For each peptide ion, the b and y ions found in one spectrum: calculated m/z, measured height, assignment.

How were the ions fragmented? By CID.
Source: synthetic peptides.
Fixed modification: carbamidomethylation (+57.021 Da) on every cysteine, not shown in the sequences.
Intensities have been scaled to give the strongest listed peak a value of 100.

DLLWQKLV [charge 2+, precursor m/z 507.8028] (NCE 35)
229.118	33	b2
231.170	9	y2
337.205	1	y5++
342.202	31	b3
359.265	11	y3
392.721	17	b6++
393.747	28	y6++
449.263	71	b7++
450.289	41	y7++
487.324	29	y4
528.282	16	b4
656.340	13	b5
673.403	71	y5
784.435	45	b6
786.487	35	y6
897.519	100	b7

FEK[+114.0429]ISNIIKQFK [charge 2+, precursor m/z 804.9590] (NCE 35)
277.118	4	b2
294.181	12	y2
422.240	12	y3
519.256	28	b3
545.835	3	y9++
550.335	29	y4
594.343	2	b9++
632.340	29	b4
658.372	13	b10++
663.419	24	y5
666.904	100	y10++
719.372	7	b5
731.425	27	y11++
776.503	24	y6
833.415	4	b6
890.546	15	y7
946.499	15	b7
977.578	70	y8
1059.583	25	b8
1090.662	42	y9
1187.678	8	b9
1315.737	12	b10
1332.800	5	y10
1462.805	7	b11

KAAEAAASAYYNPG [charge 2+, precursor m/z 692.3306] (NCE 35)
287.135	8	y3
400.219	1	b4
450.198	5	y4
471.256	2	b5
542.293	8	b6
549.267	3	b11++
606.288	19	b12++
613.330	25	b7
654.815	15	b13++
684.299	20	y6
700.362	4	b8
771.331	26	y7
842.368	6	y8
913.405	2	y9
934.463	16	b10
984.442	2	y10
1097.526	24	b11
1113.485	1	y11
1211.569	100	b12

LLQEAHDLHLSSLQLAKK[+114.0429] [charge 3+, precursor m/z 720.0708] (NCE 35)
227.175	4	b2
261.156	22	y1
346.690	3	b6++
355.234	8	b3
389.251	25	y2
404.203	2	b7++
451.277	5	y7++
460.288	44	y3
460.745	8	b8++
484.277	5	b4
494.793	4	y8++
529.275	85	b9++
551.335	13	y9++
555.314	16	b5
573.372	61	y4
585.817	71	b10++
619.864	22	y10++
629.333	56	b11++
672.849	18	b12++
676.406	67	y11++
692.373	33	b6
701.430	100	y5
729.391	7	b13++
733.920	6	y12++
793.420	47	b14++
802.449	49	y13++
807.400	43	b7
814.515	31	y6
837.968	38	y14++
849.962	48	b15++
885.481	59	b16++
901.547	34	y7
902.489	55	y15++
920.484	20	b8
949.528	35	b17++
966.518	31	y16++
988.579	63	y8
1023.061	18	y17++
1057.542	15	b9
1101.663	21	y9
1170.627	3	b10
1238.722	2	y10
1257.659	1	b11
1344.691	1	b12
1351.806	2	y11
1457.775	1	b13

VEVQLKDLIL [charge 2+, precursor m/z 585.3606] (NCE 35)
229.118	10	b2
245.186	12	y2
328.187	4	b3
358.270	3	y3
421.771	2	y7++
456.245	5	b4
463.271	34	b8++
471.305	8	y8++
519.813	100	b9++
535.826	3	y9++
569.329	23	b5
601.392	7	y5
697.424	4	b6
714.476	6	y6
812.451	4	b7
842.535	6	y7
925.535	56	b8
941.603	13	y8
1038.619	27	b9

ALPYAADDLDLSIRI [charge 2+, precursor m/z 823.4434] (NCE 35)
288.203	4	y2
401.287	2	y3
488.319	11	y4
516.282	3	b5
587.319	3	b6
601.403	5	y5
702.346	2	b7
716.430	5	y6
731.383	100	y13++
757.896	17	b14++
787.925	1	y14++
829.514	2	y7
930.457	3	b9
944.541	3	y8
1045.484	4	b10
1059.568	5	y9
1130.605	7	y10
1158.568	8	b11
1201.642	4	y11
1245.600	3	b12
1358.684	2	b13
1461.758	2	y13

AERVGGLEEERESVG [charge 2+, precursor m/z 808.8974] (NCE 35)
357.188	15	b3
406.717	1	b8++
456.257	6	b4
467.709	2	y8++
471.238	1	b9++
513.278	6	b5
524.251	7	y9++
547.283	51	y5
552.762	10	y10++
570.299	13	b6
613.810	40	b11++
630.807	5	y12++
676.326	100	y6
678.331	30	b12++
683.383	19	b7
708.857	96	y13++
721.847	37	b13++
771.381	33	b14++
773.379	6	y14++
812.426	20	b8
934.411	14	y8
941.469	94	b9
1047.495	8	y9
1070.511	44	b10
1104.517	17	y10
1161.538	64	y11
1260.607	29	y12

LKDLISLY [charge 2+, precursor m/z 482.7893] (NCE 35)
182.081	41	y1
242.186	11	b2
295.165	13	y2
357.213	2	b3
382.197	54	y3
392.252	4	b7++
470.297	18	b4
495.281	11	y4
583.381	100	b5
670.413	16	b6
723.392	14	y6
783.497	72	b7
851.487	3	y7

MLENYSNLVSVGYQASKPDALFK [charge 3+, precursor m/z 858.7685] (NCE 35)
374.174	4	b3
478.302	3	y4
488.217	3	b4
552.806	2	y10++
634.338	8	y11++
651.281	10	b5
662.848	19	y12++
690.382	5	y6
712.383	7	y13++
738.313	2	b6
755.899	39	y14++
805.433	35	y15++
818.477	4	y7
861.975	1	y16++
905.509	2	y8
918.996	21	y17++
962.512	100	y18++
965.440	3	b8
976.546	2	y9
1044.044	38	y19++
1049.001	3	b19++
1064.508	3	b9
1101.066	58	y20++
1104.605	1	y10
1165.587	98	y21++
1214.596	2	b22++
1222.129	10	y22++
1250.609	2	b11
1324.690	1	y12

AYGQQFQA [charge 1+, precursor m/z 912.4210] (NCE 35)
365.182	1	y3
420.188	4	b4
493.241	14	y4
548.246	28	b5
621.299	10	y5
678.321	50	y6
695.315	59	b6
823.373	100	b7
841.384	5	y7

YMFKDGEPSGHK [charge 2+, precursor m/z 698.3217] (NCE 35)
284.172	3	y2
295.111	22	b2
341.193	4	y3
428.225	3	y4
442.180	10	b3
477.736	10	y9++
525.278	78	y5
528.229	1	b9++
551.270	81	y10++
556.740	5	b10++
570.274	7	b4
616.790	21	y11++
625.269	21	b11++
654.321	9	y6
685.301	35	b5
711.342	48	y7
742.323	4	b6
826.369	100	y8
871.365	55	b7
954.464	41	y9
968.418	2	b8
1055.450	4	b9
1101.532	33	y10
1112.472	7	b10
1232.573	2	y11
1249.531	13	b11